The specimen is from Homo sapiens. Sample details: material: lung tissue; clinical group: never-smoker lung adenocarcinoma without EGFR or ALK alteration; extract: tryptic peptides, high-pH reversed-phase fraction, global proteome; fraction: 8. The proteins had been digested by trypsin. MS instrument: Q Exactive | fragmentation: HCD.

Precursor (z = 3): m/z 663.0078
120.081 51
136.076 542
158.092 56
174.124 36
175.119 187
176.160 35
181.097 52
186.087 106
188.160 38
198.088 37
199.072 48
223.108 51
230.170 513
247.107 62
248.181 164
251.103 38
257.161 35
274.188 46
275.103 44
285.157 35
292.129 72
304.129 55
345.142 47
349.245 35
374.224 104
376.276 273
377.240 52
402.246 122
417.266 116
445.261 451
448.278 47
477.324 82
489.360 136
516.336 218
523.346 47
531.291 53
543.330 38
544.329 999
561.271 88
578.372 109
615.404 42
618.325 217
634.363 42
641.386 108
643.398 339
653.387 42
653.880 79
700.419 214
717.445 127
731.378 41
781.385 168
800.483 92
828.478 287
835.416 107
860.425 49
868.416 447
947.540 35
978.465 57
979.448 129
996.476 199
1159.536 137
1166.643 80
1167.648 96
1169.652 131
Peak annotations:
| m/z | ion |
|---|---|
| 544.33 | b4 |
| 136.08 | Imm-Y |
| 230.17 | tag ion |
| 445.26 | b3 |
| 868.42 | y7 |
| 643.40 | b5 |
| 828.48 | b7 |
| 516.34 | a4 |
| 618.33 | y5 |
| 700.42 | b6 |
| 996.48 | y8 |
| 175.12 | y1 |
| 781.39 | y6 |
| 1159.54 | y9 |
| 979.45 | y8-NH3 |
| 402.25 | y3 |
| 417.27 | a3 |
| 186.09 | GQ internal |
| 374.22 | b2 |
| 800.48 | a7 |
| 292.13 | QY internal |
| 978.47 | y8-H2O |
| 158.09 | y1-NH3 |
| 531.29 | y4 |
| 223.11 | SY-CO internal |
| 345.14 | SEQ internal |
| 274.19 | y2 |
| 615.40 | a5 |
| 251.10 | SY internal |
| 257.16 | y2-NH3 |
| 285.16 | VGQ internal |
Best hit: [+229.1629]-GSAVVGQYQSYSEQVR 0.99
Mods: a TMT 6/10/11-plex tag on the N-terminus | Cleavages seen: 14 of 15 | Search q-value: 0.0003 | Protein: GDH/6PGL endoplasmic bifunctional protein (H6PD, O95479) | Protein's organism: Homo sapiens | Stretches of unproven order: G1-S2